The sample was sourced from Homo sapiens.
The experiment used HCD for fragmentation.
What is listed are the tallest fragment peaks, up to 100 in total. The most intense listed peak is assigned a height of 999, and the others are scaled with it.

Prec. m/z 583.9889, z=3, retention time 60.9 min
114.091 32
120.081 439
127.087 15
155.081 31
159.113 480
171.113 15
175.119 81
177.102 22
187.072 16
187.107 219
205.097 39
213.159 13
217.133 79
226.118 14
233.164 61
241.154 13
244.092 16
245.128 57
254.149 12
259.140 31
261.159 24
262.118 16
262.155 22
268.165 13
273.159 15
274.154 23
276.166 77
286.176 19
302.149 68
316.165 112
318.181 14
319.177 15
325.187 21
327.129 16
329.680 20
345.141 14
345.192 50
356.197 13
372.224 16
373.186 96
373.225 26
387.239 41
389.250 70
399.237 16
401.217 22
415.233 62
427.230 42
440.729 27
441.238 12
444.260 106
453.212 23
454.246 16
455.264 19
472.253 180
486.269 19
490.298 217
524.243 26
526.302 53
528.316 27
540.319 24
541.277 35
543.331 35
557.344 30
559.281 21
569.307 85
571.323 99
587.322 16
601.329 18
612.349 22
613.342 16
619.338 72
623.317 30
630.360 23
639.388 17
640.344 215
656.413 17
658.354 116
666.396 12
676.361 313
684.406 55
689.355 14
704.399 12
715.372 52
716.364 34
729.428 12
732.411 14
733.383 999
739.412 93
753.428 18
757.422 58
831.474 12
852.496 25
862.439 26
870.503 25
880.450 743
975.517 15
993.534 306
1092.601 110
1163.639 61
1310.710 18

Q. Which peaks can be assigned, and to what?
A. 120.081 (imm(F)), 127.087 (int(GP-CO)), 155.081 (int(GP)), 159.113 (a(2)), 171.113 (int(AV)), 175.119 (y(1)), 177.102 (int(FG-CO)), 187.072 (int(GE)), 187.107 (b(2)), 205.097 (int(FG)), 213.159 (int(VL)), 217.133 (int(PF-CO)), 233.164 (int(LF-CO)), 244.092 (int(GGE)), 245.128 (int(PF)), 254.149 (int(VGP)), 259.140 (y(2)-NH3), 261.159 (int(LF)), 262.118 (int(FGG)), 268.165 (b(3)-H2O), 276.166 (y(2)), 286.176 (b(3)), 302.149 (int(GPF)), 316.165 (int(PFA)), 318.181 (int(FAV)), 325.187 (b(4)-H2O), 329.680 (y(6)-H2O(2+)), 345.141 (int(GGET)), 372.224 (y(3)-NH3), 373.186 (int(GPFA)), 389.250 (y(3)), 401.217 (int(VGPF)), 415.233 (int(PFAV)), 440.729 (y(8)(2+)), 490.298 (y(4)), 528.316 (int(PFAVL)), 569.307 (b(6)-H2O), 587.322 (b(6)), 601.329 (y(5)-H2O), 619.338 (y(5)), 630.360 (a(7)), 640.344 (b(7)-H2O), 658.354 (b(7)), 676.361 (y(6)), 715.372 (y(7)-H2O), 729.428 (a(8)), 733.383 (y(7)), 739.412 (b(8)-H2O), 757.422 (b(8)), 852.496 (b(9)-H2O), 862.439 (y(8)-H2O), 870.503 (b(9)), 880.450 (y(8)), 975.517 (y(9)-H2O), 993.534 (y(9)), 1092.601 (y(10)), 1163.639 (y(11)), 1310.710 (y(12))

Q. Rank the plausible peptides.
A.
1) SVVGPFAVLFGGETLTR	99%

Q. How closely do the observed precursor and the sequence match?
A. Calc. m/z 583.9893, error -0.7 ppm.

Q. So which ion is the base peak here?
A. m/z 733.383 is identified as y(7), representing the last 7 residues (GGETLTR), charge 1+.